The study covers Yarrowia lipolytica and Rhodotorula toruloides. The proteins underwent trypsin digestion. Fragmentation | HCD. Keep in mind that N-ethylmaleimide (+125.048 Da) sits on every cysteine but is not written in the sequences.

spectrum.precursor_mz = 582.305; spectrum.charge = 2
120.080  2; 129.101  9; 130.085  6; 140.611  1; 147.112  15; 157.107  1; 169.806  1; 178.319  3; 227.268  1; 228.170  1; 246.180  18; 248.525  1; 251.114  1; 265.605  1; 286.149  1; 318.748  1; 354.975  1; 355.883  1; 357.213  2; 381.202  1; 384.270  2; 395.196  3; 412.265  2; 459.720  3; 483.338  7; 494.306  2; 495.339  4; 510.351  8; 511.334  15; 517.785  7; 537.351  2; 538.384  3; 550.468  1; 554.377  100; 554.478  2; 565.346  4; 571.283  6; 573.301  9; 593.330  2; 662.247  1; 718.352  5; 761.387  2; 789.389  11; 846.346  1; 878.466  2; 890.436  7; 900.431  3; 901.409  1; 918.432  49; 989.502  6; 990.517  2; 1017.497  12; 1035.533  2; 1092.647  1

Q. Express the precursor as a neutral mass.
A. 1162.595 Da; that is (m/z − 1.00728) times 2.

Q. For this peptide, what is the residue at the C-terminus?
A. Lysine, written K.

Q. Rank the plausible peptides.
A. ERGVEFAEVK
Certainty: confident

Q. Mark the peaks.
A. y1 147.112, y2 246.180, y5 593.330, y8 878.466, y9++ 517.785, b2 286.149, b5 571.283, b6 718.352, b7 789.389, b7++ 395.196, b8 918.432, b8++ 459.720, b9 1017.497, y1-H2O 129.101, y1-NH3 130.085, y2-H2O 228.170, y3-H2O 357.213, b8-NH3 901.409, a8 890.436, a9 989.502, precursor-H2O++ 573.301, imm(F) 120.080

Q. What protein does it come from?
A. N-acetyl-D-glucosamine kinase (Rt10032_c15g5461, A0A511KPJ0, Rhodotorula toruloides), residues 344 to 353 (shared; other genes: 1).

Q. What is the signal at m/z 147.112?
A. mz=147.112; ion=y1; description=the last residue (K), charge 1+

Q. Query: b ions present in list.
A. b2, b5, b6, b7, b8 and b9.